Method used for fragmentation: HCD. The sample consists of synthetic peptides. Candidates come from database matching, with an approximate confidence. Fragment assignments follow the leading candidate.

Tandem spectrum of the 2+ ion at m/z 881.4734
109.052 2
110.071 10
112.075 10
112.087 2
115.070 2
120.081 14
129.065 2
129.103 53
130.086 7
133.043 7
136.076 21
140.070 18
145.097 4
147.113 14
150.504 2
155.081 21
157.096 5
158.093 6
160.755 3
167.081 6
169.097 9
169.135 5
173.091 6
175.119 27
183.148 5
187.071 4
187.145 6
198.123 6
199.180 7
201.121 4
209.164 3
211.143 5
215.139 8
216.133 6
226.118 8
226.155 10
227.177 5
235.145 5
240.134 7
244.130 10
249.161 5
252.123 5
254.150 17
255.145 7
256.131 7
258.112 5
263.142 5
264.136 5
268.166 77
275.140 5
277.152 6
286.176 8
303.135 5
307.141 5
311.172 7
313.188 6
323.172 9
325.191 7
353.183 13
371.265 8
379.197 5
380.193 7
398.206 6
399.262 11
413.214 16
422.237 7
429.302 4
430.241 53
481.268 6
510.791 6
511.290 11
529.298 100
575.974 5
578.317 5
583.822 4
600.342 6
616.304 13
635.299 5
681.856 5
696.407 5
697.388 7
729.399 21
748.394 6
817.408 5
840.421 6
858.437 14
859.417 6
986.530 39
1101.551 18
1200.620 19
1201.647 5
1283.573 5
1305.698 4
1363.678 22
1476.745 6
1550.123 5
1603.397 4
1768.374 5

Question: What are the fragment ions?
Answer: 268.17 -> b3-18, 430.24 -> y4, 986.53 -> y9, 175.12 -> y1, 1363.68 -> y12, 136.08 -> Imm-Y, 155.08 -> b2-18, 729.40 -> y7, 1200.62 -> y11, 1101.55 -> y10, 413.21 -> y4-17, 858.44 -> y8, 616.30 -> y6, 399.26 -> b4, 371.27 -> a4, 286.18 -> b3, 256.13 -> internal PGT, 1476.75 -> y13, 158.09 -> y1-17, 840.42 -> y8-18, 173.09 -> b2, 145.10 -> a2, 112.09 -> Imm-R-17

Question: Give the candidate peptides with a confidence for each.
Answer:
  ATLIYVDKEIGEPGTR	very high